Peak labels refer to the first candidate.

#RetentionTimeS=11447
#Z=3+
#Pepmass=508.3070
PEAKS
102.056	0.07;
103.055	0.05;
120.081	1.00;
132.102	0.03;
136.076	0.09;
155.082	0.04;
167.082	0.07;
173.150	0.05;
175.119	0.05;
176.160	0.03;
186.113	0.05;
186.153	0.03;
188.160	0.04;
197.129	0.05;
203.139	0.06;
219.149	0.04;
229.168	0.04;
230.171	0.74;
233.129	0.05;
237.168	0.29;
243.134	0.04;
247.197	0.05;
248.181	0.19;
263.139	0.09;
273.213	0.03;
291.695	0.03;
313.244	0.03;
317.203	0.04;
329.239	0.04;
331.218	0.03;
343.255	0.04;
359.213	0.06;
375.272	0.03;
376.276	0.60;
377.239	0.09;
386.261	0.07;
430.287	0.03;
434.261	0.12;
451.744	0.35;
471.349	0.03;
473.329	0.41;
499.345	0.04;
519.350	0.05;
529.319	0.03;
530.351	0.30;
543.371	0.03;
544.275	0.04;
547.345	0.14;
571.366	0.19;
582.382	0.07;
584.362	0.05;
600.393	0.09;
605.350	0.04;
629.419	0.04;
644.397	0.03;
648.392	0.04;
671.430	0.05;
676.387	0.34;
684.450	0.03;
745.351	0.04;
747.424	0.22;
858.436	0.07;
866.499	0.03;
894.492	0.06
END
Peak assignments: 376.28 y1 +K(tmt), 473.33 y2 +P, 237.17 y2++, 530.35 y3 +G, 629.42 y4 +V, 377.24 b1 +(tmt)-F, 434.26 b2 +G, 547.35 b3 +I, 676.39 b4 +E, 747.42 b5 +A, 894.49 b6 +F, 519.35 a3, 648.39 a4, 866.50 a6, 155.08 internal-GP, 243.13 internal-IE, 102.06 imm. E, 120.08 imm. F, 230.17 tag ion
Likeliest peptide: (tmt)-FGIEAFVGPK(tmt)
How sure: 99%
Modified residues: a TMT 6/10/11-plex tag on the N-terminus and a TMT 6/10/11-plex tag on K10; Molecular formula: C68[13C]8H117N13[15N]2O17; Monoisotopic mass: 1521.8961 Da; Backbone bonds with an ion: 9 of 9; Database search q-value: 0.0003; Source protein: argininosuccinate synthase (ASS1, R1F6E1); Protein positions: 173-182; Organism: Emiliania huxleyi; Precursor neutral mass: 1521.899 Da

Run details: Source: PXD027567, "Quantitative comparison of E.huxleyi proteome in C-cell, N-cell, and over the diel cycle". The sample analysed here came from Emiliania huxleyi. Proteolytic enzyme: trypsin. MS instrument: Q Exactive HF | fragmentation: HCD.